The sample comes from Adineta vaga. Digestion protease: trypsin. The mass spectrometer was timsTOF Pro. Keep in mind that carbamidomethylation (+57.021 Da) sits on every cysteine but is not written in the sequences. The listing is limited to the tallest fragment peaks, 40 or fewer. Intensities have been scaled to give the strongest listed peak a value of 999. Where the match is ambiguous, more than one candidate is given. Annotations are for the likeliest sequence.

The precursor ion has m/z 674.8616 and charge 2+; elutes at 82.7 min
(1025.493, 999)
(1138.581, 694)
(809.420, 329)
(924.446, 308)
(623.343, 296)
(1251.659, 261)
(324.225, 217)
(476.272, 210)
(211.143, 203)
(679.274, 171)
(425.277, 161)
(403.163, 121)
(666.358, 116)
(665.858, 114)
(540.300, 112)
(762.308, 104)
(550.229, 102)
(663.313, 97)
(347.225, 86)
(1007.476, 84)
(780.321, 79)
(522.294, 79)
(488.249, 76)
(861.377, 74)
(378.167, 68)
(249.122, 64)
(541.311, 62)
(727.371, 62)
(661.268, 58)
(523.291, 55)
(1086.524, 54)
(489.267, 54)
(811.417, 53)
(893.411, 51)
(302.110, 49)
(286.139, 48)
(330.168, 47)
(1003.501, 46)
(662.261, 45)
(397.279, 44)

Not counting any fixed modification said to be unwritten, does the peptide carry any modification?
No, nothing to report.

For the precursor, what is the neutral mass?
1347.709 Da, obtained as 2 × (m/z − 1.00728).

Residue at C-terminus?
Lysine [K].

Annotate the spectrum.
347.23 is y(3) +TVK, 476.27 is y(4) +E, 623.34 is y(5) +F, 809.42 is y(6) +W, 924.45 is y(7) +D, 1025.49 is y(8) +T, 1138.58 is y(9) +I, 1251.66 is y(10) +L, 211.14 is b(2) +PL, 324.23 is b(3) +I, 425.28 is b(4) +T, 540.30 is b(5) +D, 1007.48 is y(8)-H2O, 522.29 is b(5)-H2O, 397.28 is a(4), 665.86 is parent-H2O 2+, 666.36 is parent-NH3 2+, 330.17 is internal ITD, 378.17 is internal FET, 403.16 is internal TDW, 550.23 is internal TDWF

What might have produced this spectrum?
PLITDWFETVK
Assignment confidence: 0.99
Runners-up: none close